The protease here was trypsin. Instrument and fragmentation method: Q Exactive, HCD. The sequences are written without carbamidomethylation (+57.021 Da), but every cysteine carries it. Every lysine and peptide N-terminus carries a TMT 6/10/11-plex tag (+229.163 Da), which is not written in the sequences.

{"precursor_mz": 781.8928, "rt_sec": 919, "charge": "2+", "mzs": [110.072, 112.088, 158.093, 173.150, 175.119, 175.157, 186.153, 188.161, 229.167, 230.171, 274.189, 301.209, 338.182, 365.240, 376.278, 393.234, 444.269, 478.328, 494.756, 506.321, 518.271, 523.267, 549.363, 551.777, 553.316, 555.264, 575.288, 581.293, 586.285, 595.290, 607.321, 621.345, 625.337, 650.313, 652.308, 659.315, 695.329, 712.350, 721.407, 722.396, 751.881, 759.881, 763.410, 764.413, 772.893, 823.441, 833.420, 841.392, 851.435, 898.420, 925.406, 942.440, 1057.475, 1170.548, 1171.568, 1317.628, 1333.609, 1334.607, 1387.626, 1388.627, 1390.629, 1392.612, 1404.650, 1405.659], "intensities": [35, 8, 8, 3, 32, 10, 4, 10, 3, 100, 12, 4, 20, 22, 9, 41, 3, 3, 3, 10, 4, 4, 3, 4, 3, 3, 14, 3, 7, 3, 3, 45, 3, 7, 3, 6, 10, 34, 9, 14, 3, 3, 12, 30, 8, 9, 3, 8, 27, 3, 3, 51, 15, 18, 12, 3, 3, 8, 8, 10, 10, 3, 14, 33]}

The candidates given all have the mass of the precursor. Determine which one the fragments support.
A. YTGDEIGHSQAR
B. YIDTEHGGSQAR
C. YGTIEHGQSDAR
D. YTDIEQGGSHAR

Choice B (YIDTEHGGSQAR).

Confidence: firm, 99%
Annotated peaks:
- 230.171: cleaved tag
- 942.440: y(9)
- 621.345: b(3)
- 393.234: b(1)
- 110.072: imm. H
- 712.350: y(7)
- 175.119: y(1)
- 851.435: b(5)
- 365.240: a(1)
- 1170.548: y(11)
- 1057.475: y(10)
- 575.288: y(6)
- 722.396: b(4)
- 1171.568: b(9)-18
- 506.321: b(2)
- 695.329: y(7)-17
- 823.441: a(5)
- 841.392: y(8)
- 772.893: precursor-18(2+)
- 112.088: imm. R-17
- 158.093: y(1)-17
- 650.313: b(10)-18(2+)
- 586.285: b(9)-18(2+)
- 659.315: b(10)(2+)
- 551.777: b(8)(2+)
- 523.267: b(7)(2+)
- 518.271: y(5)
- 595.290: b(9)(2+)
- 925.406: y(9)-17
- 494.756: b(6)(2+)
- 1317.628: b(10)
- 478.328: a(2)
- 833.420: b(5)-18